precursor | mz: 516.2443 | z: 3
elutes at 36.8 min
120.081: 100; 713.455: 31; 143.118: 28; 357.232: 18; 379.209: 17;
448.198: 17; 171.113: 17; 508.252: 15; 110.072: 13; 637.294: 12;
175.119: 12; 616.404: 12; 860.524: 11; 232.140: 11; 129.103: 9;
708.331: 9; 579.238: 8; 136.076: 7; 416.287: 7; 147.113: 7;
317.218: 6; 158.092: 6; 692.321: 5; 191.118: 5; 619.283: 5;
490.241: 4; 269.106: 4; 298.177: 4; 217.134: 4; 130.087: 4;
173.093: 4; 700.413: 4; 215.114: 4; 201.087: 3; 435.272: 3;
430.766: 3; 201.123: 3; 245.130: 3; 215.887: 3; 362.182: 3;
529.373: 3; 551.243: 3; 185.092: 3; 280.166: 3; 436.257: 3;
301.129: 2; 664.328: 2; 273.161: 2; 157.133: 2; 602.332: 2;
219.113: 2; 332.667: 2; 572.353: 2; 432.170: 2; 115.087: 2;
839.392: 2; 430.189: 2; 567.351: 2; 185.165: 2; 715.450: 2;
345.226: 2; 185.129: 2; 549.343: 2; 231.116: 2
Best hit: FYHMIFAEEFGR
Probability correct: 99%
Modifications: none | Formula: C74H99N17O18S | Monoisotopic mass: 1545.7075 Da | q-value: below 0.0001 | Protein: Eukaryotic translation initiation factor 3 subunit I (EmuJ_000297200, A0A068XXD9) | Taxon: Echinococcus multilocularis | Measured neutral mass: 1545.711 Da
Peak annotations:
immonium H 110.072
immonium F 120.081
immonium Y 136.076
y1-NH3 158.092
internal AE-CO 173.093
y1 175.119
internal FA-CO 191.118
internal AE 201.087
y2-NH3 215.114
internal FA 219.113
y2 232.140
internal MI 245.130
internal HM 269.106
internal YH 301.129
y3-NH3 362.182
y3 379.209
b3-H2O 430.189
internal YHM 432.170
b3 448.198
y4-H2O 490.241
y4 508.252
a4 551.243
b4 579.238
y5-H2O 619.283
y5 637.294
a5 664.328
b5 692.321
y6 708.331
b6 839.392

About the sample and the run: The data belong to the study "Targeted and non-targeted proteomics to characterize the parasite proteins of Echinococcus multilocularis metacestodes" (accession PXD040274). organism=Echinococcus multilocularis. Sample details: material: metacestode vesicle tissue; method: nanoLC C18, Q Exactive, data-dependent label-free. The digest was prepared with trypsin. These are HCD spectra.